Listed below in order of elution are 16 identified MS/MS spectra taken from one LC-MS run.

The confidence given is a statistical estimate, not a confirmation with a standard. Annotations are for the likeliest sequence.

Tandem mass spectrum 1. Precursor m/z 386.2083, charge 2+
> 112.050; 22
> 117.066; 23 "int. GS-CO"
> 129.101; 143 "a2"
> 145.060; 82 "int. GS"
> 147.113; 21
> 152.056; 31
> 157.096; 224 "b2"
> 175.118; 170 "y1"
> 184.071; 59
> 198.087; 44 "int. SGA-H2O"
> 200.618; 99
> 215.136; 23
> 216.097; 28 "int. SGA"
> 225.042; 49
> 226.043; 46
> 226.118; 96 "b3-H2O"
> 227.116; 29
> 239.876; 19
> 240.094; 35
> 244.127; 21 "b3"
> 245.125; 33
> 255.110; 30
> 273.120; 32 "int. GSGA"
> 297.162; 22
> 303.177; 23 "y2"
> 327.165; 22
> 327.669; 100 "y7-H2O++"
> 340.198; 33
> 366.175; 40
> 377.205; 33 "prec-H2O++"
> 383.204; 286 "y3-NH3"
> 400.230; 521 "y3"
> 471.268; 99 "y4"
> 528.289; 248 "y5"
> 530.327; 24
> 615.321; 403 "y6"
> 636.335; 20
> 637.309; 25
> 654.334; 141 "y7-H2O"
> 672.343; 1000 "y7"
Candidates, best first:
#1 VGSGAPQR (confident, 99%)
Modifications: none
Organism: Arabidopsis thaliana
Measured neutral mass: 770.402 Da
Order not fixed by the main ion series: none

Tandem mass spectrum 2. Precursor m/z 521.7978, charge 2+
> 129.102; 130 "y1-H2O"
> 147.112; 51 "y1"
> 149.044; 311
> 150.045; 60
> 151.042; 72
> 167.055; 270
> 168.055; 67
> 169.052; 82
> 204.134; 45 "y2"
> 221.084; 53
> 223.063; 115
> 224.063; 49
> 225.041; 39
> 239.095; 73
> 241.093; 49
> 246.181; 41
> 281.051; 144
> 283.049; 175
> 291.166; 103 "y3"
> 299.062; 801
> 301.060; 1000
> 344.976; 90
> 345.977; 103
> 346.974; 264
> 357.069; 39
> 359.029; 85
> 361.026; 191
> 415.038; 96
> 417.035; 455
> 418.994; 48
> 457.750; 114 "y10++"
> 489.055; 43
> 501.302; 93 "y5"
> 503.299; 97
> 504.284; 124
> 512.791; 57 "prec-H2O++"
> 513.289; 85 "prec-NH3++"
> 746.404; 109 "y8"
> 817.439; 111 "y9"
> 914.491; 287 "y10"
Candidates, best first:
#1 KPASGTPISGK (confident, 99%)
Modifications: none
Organism: Arabidopsis thaliana
Measured neutral mass: 1041.581 Da
Order not fixed by the main ion series: S4-T6, P7-I8

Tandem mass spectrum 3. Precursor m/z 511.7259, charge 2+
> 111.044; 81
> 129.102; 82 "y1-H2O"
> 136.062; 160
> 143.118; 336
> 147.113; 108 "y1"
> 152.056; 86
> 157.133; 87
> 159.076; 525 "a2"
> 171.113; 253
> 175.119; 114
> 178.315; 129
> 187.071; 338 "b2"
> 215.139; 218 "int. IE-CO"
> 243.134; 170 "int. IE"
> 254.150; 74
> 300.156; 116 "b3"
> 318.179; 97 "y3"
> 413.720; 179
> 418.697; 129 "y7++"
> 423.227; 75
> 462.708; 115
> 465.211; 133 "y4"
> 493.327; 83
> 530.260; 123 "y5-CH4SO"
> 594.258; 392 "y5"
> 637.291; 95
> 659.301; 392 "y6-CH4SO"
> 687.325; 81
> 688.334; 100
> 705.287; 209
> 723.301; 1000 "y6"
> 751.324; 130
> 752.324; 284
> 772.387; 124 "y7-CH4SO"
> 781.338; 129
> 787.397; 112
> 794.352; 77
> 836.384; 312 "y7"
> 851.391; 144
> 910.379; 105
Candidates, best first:
#1 DAIEEM[Oxidation]NGK (confident, 99%)
Modifications: oxidation on M6
Measured neutral mass: 1021.437 Da
Order not fixed by the main ion series: D1-A2, N7-G8

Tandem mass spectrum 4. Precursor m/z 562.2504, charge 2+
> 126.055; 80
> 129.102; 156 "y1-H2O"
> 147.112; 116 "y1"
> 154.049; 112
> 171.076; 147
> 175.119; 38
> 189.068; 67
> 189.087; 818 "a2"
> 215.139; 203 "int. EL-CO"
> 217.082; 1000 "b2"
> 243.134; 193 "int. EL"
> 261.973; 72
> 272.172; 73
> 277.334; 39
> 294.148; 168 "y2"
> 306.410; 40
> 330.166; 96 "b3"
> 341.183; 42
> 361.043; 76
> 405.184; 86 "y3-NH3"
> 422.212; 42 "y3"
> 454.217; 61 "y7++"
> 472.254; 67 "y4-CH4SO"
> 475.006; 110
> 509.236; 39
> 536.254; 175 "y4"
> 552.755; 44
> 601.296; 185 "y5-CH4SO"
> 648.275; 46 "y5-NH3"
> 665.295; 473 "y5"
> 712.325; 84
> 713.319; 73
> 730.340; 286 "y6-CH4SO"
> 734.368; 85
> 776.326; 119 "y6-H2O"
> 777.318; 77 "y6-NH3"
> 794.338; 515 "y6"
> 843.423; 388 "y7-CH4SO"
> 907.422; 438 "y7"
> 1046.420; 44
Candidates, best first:
#1 SELEENQM[Oxidation]K (confident, 99%)
Modifications: oxidation on M8
Organism: Arabidopsis thaliana
Measured neutral mass: 1122.486 Da
Order not fixed by the main ion series: S1-E2

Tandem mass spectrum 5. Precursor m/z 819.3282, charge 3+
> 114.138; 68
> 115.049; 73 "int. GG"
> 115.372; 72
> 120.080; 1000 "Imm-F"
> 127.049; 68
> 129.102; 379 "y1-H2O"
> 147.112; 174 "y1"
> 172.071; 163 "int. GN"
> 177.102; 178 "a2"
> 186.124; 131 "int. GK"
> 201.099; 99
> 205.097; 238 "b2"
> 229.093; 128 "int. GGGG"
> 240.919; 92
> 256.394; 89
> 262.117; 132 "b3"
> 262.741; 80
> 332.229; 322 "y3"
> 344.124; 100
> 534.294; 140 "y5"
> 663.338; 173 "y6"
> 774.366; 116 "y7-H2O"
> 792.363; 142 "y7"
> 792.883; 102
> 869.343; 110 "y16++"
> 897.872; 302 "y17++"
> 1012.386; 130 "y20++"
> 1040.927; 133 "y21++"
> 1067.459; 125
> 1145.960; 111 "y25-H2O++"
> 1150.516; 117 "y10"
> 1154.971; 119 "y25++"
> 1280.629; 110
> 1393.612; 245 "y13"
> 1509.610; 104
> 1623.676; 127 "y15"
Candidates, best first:
#1 FGGGGGGGDGNDDGGEDDKEESDGKK (confident, 99%)
Modifications: none
Measured neutral mass: 2454.963 Da
Order not fixed by the main ion series: G7-D9, G14-E16, D17-K19, S22-D23, G24-K25

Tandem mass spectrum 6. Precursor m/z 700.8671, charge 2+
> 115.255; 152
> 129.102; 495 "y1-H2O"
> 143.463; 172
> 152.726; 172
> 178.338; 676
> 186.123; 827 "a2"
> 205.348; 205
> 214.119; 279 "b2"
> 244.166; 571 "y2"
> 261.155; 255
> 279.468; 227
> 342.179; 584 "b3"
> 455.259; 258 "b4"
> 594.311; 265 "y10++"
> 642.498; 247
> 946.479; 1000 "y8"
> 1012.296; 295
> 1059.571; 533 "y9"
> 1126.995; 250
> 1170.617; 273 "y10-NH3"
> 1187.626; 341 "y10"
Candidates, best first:
#1 NVQIC[Carbamidomethyl]QGTQKPK (fairly confident, 90%)
Modifications: carbamidomethylation on C5
Measured neutral mass: 1399.720 Da
Order not fixed by the main ion series: N1-V2, C5-K10, P11-K12

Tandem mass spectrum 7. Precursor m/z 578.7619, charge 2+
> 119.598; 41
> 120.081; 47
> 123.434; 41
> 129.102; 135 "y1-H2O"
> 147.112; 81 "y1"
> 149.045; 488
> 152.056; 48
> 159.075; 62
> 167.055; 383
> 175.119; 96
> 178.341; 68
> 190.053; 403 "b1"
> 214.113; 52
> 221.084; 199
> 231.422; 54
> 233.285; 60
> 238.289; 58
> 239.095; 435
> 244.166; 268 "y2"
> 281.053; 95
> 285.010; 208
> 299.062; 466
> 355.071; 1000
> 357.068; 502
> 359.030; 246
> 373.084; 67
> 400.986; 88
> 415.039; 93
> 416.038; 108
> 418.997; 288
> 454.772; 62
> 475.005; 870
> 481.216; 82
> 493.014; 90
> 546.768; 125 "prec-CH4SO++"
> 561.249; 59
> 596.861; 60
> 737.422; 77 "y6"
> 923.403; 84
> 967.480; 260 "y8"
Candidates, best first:
#1 [Acetyl]-M[Oxidation]DDTTYKPK (fairly confident, 90%)
Modifications: acetylation on the N-terminus and oxidation on M1
Organism: Arabidopsis thaliana
Measured neutral mass: 1155.509 Da
Order not fixed by the main ion series: T4-K7

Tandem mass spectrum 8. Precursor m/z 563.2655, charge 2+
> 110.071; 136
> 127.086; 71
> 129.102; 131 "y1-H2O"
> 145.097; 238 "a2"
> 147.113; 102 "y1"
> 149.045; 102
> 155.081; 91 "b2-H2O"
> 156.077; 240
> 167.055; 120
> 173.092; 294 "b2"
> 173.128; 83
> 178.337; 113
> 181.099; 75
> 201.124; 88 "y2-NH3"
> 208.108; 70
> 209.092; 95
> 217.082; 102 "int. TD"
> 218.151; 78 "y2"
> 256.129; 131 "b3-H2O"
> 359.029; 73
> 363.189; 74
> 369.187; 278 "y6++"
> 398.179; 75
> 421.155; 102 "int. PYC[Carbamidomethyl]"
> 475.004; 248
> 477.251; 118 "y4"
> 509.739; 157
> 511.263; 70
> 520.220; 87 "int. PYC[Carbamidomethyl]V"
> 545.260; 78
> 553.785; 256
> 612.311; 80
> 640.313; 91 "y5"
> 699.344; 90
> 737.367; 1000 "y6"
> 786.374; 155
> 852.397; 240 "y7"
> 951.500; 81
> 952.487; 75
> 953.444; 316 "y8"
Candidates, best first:
#1 ATTDPYC[Carbamidomethyl]VAK (confident, 99%)
Modifications: carbamidomethylation on C7
Organism: Arabidopsis thaliana
Measured neutral mass: 1124.516 Da
Order not fixed by the main ion series: A1-T2, C7-V8

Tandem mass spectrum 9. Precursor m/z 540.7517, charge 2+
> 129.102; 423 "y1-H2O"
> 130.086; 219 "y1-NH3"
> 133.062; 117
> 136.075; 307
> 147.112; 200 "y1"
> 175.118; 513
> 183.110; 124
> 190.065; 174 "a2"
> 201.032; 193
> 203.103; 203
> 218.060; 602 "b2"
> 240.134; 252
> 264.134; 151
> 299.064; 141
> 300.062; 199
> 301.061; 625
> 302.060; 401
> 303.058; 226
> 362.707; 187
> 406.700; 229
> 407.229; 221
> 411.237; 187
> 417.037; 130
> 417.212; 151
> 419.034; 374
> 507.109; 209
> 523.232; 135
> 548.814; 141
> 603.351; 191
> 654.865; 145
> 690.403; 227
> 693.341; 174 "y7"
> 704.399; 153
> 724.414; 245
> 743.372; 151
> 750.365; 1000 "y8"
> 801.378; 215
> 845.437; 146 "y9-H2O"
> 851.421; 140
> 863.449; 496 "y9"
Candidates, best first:
#1 GC[Carbamidomethyl]LGSLDSSGK (fairly confident, 90%)
Modifications: carbamidomethylation on C2
Measured neutral mass: 1079.489 Da
Order not fixed by the main ion series: G1-C2, S5-G10

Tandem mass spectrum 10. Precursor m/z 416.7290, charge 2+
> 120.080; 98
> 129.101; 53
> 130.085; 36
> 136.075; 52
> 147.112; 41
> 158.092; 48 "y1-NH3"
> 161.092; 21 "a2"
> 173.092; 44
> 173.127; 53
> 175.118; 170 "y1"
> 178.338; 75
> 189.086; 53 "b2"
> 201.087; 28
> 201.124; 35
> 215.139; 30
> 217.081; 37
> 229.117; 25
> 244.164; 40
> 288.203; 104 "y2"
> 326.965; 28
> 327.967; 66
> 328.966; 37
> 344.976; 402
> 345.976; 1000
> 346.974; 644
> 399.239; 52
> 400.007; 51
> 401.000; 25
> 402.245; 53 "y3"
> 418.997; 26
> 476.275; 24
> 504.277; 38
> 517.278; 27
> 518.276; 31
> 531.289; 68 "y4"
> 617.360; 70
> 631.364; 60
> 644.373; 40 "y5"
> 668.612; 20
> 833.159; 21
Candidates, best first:
#1 TSIENLR (fairly confident, 90%)
Modifications: none
Measured neutral mass: 831.443 Da
Order not fixed by the main ion series: T1-S2

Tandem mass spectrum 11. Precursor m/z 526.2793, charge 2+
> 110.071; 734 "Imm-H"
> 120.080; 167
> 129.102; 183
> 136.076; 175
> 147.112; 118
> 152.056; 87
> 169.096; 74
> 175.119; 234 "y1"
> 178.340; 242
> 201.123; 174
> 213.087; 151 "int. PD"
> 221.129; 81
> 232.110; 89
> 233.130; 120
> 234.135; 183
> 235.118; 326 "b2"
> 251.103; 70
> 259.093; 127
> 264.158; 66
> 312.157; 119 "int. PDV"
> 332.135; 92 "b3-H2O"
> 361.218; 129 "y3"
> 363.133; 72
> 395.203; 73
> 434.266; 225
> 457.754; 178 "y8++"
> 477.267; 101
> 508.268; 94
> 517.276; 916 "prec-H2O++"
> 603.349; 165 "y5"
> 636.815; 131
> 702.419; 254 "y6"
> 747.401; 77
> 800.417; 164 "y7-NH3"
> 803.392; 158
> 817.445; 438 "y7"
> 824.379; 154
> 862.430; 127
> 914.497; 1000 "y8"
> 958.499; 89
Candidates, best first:
#1 HPDVLESVR (confident, 99%)
Modifications: none
Organism: Arabidopsis thaliana
Measured neutral mass: 1050.544 Da
Order not fixed by the main ion series: L5-E6, S7-V8

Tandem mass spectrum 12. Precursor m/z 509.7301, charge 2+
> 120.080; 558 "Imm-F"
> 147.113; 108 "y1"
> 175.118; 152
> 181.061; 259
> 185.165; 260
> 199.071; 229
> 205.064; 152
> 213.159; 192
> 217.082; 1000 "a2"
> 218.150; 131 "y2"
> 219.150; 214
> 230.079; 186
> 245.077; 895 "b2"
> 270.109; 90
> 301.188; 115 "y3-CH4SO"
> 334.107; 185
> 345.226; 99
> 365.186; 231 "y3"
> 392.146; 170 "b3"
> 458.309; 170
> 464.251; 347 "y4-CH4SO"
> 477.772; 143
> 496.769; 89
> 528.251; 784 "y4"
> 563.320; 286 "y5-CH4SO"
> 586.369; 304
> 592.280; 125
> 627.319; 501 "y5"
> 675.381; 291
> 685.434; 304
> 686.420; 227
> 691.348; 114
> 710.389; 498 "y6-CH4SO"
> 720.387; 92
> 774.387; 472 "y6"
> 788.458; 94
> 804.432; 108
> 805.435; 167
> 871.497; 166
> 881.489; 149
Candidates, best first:
#1 DEFVYM[Oxidation]AK (confident, 99%)
Modifications: oxidation on M6
Measured neutral mass: 1017.446 Da
Order not fixed by the main ion series: D1-E2

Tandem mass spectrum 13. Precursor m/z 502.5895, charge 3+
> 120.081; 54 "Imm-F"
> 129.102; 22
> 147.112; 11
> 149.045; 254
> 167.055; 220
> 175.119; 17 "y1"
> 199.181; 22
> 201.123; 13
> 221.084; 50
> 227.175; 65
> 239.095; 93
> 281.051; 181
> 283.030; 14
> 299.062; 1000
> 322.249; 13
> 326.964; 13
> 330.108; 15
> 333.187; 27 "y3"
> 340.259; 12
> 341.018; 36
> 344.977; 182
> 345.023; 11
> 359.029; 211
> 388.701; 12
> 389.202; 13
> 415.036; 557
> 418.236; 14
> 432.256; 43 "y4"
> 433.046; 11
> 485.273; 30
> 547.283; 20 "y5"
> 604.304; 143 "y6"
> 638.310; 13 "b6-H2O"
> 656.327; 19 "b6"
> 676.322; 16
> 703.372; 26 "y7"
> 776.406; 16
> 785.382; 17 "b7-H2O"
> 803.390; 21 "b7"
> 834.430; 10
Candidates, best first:
#1 EKAPTEFVGDVSAR (fairly confident, 90%)
Modifications: none
Organism: Arabidopsis thaliana
Measured neutral mass: 1504.747 Da
Order not fixed by the main ion series: E1-E6, S12-A13

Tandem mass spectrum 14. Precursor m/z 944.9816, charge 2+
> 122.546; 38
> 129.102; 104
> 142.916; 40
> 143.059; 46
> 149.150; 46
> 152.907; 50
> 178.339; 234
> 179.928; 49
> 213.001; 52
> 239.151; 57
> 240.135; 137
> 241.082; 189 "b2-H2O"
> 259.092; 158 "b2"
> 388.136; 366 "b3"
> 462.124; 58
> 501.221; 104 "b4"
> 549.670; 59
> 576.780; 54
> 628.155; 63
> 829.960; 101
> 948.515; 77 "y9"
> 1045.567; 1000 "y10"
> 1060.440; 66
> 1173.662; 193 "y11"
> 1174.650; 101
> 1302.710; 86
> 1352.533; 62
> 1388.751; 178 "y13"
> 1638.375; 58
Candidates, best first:
#1 [Acetyl]-SEELSQKPSSAQSLSLR (fairly confident, 90%)
Modifications: acetylation on the N-terminus
Measured neutral mass: 1887.949 Da
Order not fixed by the main ion series: S1-E2, S5-Q6, S9-R17

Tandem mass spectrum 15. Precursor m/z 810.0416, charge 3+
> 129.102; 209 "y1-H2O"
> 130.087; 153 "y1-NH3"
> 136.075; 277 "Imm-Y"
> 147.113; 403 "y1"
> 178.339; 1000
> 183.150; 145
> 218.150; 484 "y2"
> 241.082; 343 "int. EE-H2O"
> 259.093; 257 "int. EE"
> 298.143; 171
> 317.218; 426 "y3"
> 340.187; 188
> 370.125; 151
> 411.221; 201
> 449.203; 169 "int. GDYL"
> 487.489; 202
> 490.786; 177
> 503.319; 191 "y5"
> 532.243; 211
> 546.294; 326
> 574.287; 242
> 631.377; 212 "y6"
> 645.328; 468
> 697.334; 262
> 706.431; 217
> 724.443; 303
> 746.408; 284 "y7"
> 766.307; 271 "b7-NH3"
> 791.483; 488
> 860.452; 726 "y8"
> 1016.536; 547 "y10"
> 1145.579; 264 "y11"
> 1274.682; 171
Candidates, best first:
#1 NGYGDYLIEEEEGVNDQSVVAK (fairly confident, 90%)
Modifications: none
Measured neutral mass: 2427.103 Da
Order not fixed by the main ion series: N1-E11, G13-V14, S18-V19

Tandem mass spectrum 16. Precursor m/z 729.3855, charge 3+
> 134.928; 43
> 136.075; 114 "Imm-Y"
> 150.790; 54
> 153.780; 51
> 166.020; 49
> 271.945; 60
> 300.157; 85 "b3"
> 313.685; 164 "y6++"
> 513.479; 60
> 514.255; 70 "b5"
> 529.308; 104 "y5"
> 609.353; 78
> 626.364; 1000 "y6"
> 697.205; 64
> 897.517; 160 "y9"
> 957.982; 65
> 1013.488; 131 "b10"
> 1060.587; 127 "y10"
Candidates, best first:
#1 LADVDLSGNQLYGTIPPSLGR (fairly confident, 90%)
Modifications: none
Measured neutral mass: 2185.135 Da
Order not fixed by the main ion series: L1-D3, V4-D5, L6-Q10, G13-I15, P17-R21

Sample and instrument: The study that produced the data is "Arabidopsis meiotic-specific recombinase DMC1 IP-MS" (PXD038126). Species: Arabidopsis thaliana. Experimental condition: treatment: anti-FLAG immunoprecipitation. Enzyme: trypsin. Spectra were acquired by HCD fragmentation; the instrument was Orbitrap Fusion Lumos.